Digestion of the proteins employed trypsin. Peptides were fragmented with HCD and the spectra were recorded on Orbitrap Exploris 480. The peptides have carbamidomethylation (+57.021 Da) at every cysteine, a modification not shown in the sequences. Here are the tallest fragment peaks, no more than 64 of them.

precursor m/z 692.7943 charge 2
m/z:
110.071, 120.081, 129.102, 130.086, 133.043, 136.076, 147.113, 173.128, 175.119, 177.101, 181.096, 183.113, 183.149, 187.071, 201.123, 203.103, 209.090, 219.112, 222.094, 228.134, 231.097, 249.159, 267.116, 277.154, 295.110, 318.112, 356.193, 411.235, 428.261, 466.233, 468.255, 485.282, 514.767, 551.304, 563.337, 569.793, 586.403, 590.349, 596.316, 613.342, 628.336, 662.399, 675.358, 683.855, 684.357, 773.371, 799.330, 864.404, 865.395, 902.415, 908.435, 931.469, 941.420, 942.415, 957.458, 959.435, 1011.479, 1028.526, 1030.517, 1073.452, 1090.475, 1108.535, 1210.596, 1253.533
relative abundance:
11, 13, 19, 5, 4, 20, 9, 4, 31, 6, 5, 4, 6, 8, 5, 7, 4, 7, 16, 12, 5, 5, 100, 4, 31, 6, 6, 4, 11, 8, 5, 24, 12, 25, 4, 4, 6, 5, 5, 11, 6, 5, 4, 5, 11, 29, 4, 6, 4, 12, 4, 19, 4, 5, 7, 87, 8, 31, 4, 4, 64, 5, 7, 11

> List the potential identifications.
MYMGECQGPGVR
Match confidence: 0.99

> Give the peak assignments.
267.116 -> a2; 959.435 -> y9; 1090.475 -> y10; 175.119 -> y1; 295.110 -> b2; 773.371 -> y7; 485.282 -> y5; 136.076 -> imm. Y; 902.415 -> y8; 613.342 -> y6; 428.261 -> y4; 1253.533 -> y11; 187.071 -> GE internal; 318.112 -> MGE internal; 942.415 -> y9-NH3; 468.255 -> y5-NH3; 596.316 -> y6-NH3; 411.235 -> y4-NH3; 133.043 -> imm. C(cam); 941.420 -> y9-H2O; 1073.452 -> y10-NH3
Apparently also in the isolation window: LNQPPEDGISSVK, charge 2, m/z 692.36; its peaks: 147.113 -> y1; 228.134 -> b2; 356.193 -> b3; 590.349 -> y6; 931.469 -> y9; 1028.526 -> y10